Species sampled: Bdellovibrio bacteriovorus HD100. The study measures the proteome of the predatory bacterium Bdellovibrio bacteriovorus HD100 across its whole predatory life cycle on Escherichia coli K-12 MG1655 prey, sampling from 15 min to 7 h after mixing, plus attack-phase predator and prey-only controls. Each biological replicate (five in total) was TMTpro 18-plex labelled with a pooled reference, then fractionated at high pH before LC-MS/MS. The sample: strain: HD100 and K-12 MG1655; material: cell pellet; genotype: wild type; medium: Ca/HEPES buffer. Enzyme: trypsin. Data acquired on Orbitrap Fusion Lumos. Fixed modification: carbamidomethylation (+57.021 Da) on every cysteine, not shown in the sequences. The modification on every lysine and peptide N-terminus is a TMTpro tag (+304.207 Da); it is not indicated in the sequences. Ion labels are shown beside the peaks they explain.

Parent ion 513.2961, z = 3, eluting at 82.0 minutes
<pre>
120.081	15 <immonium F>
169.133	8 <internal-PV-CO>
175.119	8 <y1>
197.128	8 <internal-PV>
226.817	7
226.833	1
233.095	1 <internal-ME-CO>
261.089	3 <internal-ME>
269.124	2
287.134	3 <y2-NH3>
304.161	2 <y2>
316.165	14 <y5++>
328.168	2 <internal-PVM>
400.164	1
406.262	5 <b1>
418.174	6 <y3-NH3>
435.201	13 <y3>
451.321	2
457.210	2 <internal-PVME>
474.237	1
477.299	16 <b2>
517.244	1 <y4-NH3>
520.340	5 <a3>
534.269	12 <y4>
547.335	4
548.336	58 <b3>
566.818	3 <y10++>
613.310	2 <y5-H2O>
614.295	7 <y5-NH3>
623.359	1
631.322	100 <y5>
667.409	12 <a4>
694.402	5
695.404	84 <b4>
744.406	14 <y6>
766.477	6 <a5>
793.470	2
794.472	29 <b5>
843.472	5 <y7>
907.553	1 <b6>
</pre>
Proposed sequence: TAAFVIPVMER 0.99
PTMs: only the fixed ones | Molecular formula: C64[13C]7H117N15[15N]2O18S | Calculated mass: 1536.8659 Da | Error: +0.4 ppm